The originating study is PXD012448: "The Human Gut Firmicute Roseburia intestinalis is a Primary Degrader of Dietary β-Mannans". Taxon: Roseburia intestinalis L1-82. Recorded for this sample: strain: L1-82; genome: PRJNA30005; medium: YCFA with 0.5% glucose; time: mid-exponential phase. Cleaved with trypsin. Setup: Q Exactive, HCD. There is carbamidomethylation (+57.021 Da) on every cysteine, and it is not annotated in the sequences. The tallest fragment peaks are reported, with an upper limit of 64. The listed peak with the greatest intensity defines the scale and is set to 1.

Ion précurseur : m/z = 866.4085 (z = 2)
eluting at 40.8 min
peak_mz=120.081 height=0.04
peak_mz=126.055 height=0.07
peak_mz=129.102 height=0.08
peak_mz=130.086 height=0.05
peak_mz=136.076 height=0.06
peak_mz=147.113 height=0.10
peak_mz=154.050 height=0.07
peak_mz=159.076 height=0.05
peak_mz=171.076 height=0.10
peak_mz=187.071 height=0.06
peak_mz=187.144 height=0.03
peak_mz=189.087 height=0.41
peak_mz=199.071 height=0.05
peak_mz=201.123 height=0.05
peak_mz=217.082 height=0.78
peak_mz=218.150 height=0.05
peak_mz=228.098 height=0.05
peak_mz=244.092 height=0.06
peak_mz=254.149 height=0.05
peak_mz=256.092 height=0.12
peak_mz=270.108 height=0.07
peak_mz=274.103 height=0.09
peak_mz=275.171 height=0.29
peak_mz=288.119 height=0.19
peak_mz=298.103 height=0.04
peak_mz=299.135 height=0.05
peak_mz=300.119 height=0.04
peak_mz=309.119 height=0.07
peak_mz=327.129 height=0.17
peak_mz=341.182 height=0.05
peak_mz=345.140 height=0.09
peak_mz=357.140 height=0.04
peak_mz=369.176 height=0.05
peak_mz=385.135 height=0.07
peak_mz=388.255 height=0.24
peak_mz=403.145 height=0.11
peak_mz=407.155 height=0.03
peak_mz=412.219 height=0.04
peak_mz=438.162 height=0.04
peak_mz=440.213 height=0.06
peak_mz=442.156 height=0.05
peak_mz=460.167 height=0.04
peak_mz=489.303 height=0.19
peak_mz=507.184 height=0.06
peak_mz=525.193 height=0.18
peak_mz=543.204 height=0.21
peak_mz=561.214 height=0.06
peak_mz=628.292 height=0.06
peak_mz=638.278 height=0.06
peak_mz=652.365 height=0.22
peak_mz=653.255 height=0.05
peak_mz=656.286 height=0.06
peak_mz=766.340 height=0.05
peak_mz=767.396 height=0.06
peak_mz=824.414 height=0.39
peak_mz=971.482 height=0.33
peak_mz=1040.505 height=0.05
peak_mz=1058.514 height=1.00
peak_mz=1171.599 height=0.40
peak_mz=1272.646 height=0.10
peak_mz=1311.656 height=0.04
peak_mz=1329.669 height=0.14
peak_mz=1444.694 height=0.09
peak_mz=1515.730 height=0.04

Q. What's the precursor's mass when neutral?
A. 1730.802 Da, calculated as (m/z − 1.00728) × 2.

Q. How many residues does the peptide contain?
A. It contains 17 residues.

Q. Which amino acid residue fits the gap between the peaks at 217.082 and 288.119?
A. It works out to 71.037, which fits alanine (A) (residue mass 71.037).

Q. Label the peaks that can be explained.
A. 147.11 = y1 +K, 218.15 = y2 +A, 275.17 = y3 +G, 388.26 = y4 +L, 489.30 = y5 +T, 652.37 = y6 +Y, 767.40 = y7 +D, 824.41 = y8 +G, 971.48 = y9 +F, 1058.51 = y10 +S, 1171.60 = y11 +I, 1272.65 = y12 +T, 1329.67 = y13 +G, 1444.69 = y14 +D, 1515.73 = y15 +A, 217.08 = b2 +SE, 288.12 = b3 +A, 403.15 = b4 +D, 460.17 = b5 +G, 561.21 = b6 +T, 129.10 = y1-18, 130.09 = y1-17, 201.12 = y2-17, 1040.51 = y10-18, 1311.66 = y13-18, 199.07 = b2-18, 270.11 = b3-18, 385.14 = b4-18, 442.16 = b5-18, 543.20 = b6-18, 656.29 = b7-18, 189.09 = a2, 159.08 = int. GT, 187.07 = int. AD, 244.09 = int. ADG, 256.09 = int. DGT-18, 274.10 = int. DGT, 345.14 = int. ADGT, 407.16 = int. SFGD, 120.08 = immonium F, 136.08 = immonium Y

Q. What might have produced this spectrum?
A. SEADGTISFGDYTLGAK
Match confidence: very strong

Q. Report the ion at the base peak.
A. The ion y10 gives the peak at m/z 1058.514; it corresponds to the last 10 residues (SFGDYTLGAK), charge 1+.

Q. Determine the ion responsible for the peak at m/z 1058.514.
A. m/z 1058.514 is identified as y10, representing the last 10 residues (SFGDYTLGAK), charge 1+.